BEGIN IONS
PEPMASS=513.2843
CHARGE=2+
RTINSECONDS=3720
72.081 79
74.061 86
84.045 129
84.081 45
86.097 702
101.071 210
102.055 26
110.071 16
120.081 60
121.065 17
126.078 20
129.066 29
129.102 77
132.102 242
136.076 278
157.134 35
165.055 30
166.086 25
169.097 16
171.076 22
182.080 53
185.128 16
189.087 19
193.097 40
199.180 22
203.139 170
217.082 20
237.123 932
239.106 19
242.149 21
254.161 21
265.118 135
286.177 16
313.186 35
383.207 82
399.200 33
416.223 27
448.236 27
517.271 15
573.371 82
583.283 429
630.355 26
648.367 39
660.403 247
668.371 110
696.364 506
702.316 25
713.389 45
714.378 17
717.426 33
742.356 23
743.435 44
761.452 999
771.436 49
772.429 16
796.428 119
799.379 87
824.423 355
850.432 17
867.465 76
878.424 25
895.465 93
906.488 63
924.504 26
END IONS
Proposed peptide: TYTSARTLL
Confidence in the match: almost certain
Modifications: none
Molecular formula: C45H76N12O15
Matched intensity: 52%
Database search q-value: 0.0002
Organism: Homo sapiens
Order not fixed by the main ion series: T1-Y2, A5-L8
Annotation:
* 74.061 = a1
* 86.097 = imm. L/I
* 132.102 = y1
* 136.076 = imm. Y
* 171.076 = int(TS-H2O)
* 189.087 = int(TS)
* 237.123 = a2
* 265.118 = b2
* 416.223 = int(TSAR)
* 573.371 = y5
* 660.403 = y6
* 743.435 = y7-H2O
* 761.452 = y7

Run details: Sample species: Homo sapiens. Experimental condition: extract: MHC class I immunoprecipitated peptides. The workflow contained no protease digestion step. Acquisition instrument: orbitrap.